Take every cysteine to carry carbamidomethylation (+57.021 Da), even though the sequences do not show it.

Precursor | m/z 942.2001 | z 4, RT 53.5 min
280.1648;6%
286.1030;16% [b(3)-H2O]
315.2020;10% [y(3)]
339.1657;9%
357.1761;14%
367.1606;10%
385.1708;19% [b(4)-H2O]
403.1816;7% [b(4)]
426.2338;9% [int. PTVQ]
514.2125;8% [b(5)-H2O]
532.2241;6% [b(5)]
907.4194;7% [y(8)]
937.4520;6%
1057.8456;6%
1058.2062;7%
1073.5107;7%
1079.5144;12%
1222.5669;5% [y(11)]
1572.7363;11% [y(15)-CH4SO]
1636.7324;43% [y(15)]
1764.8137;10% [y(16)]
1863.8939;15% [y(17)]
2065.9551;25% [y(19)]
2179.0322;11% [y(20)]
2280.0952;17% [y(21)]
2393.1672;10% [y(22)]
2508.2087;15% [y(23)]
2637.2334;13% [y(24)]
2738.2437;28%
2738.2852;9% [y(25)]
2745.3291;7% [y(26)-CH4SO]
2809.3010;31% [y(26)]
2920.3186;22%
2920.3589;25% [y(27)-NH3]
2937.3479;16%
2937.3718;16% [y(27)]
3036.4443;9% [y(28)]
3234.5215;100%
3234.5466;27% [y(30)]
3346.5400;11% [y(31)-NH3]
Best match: ESSVEPTVQATEDLTISDVKPSTEVTDKDM[+15.9949]SDAPK
Match confidence: 0.99
Runners-up: none close
Elemental formula: C156H257N39O66S
Calculated mass: 3764.7674 Da
Share of listed intensity explained: 62%
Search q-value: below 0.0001
From protein: HECT-type E3 ubiquitin transferase (SMACR_06263, A0A8S8ZDN5)
Position in protein: 1960-1994
Species: Sordaria macrospora
Measured neutral mass: 3764.771 Da
Residues whose order the peaks leave open: E1-V4, P6-T7, S17-D18, P21-E24, V25-D27, K28-D32, A33-K35

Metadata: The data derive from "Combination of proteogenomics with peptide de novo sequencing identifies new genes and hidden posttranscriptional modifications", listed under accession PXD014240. The biological material was derived from Sordaria macrospora. Sample conditions: strain: R19027 (wild type); genotype: wild type; genome: PRJNA391581; material: mycelium; time: 7 days; medium: BMM liquid medium; method: trypsin digestion, pH 8. Enzyme used for proteolysis: trypsin.